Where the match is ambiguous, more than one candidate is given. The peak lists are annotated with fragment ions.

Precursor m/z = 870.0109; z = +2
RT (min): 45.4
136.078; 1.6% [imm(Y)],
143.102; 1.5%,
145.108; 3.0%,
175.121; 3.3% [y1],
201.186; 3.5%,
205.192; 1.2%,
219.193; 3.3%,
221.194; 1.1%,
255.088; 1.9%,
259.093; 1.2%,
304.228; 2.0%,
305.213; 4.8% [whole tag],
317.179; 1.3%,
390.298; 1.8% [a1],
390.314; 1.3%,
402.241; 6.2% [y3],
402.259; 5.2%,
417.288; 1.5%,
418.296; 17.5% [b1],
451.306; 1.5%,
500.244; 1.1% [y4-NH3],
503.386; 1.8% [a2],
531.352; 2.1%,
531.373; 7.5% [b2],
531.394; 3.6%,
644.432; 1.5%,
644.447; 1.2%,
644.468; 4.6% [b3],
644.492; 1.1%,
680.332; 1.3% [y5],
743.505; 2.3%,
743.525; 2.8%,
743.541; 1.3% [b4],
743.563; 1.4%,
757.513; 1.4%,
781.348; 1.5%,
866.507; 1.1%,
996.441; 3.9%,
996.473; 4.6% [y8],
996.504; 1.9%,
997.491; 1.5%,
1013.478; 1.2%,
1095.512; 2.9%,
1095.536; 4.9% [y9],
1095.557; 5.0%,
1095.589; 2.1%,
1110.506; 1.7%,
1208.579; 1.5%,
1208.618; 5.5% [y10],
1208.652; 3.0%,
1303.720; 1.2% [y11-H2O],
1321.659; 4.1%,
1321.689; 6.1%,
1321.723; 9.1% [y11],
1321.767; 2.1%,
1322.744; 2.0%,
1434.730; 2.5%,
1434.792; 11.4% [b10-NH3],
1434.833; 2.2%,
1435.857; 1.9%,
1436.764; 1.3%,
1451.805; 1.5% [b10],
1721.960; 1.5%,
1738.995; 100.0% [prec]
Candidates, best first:
1. (itraq8)-LLLVSQTYDNLR: 99%
PTMs: an iTRAQ 8-plex tag on the N-terminus | Chemical formula: C71[13C]7H131N20[15N]O23 | Explained intensity: 66% | Observed mass: 1738.007 Da | Order taken from the database: S5-T7, Y8-D9

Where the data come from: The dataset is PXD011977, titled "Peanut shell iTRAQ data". This one is from Arachis hypogaea. Sample details: run type: fraction series; material: shell; extract: high-pH reversed-phase peptide fraction; itraq channels: mixed treatment conditions. Proteins were proteolysed with trypsin. Mass spectrometer used: TripleTOF 5600.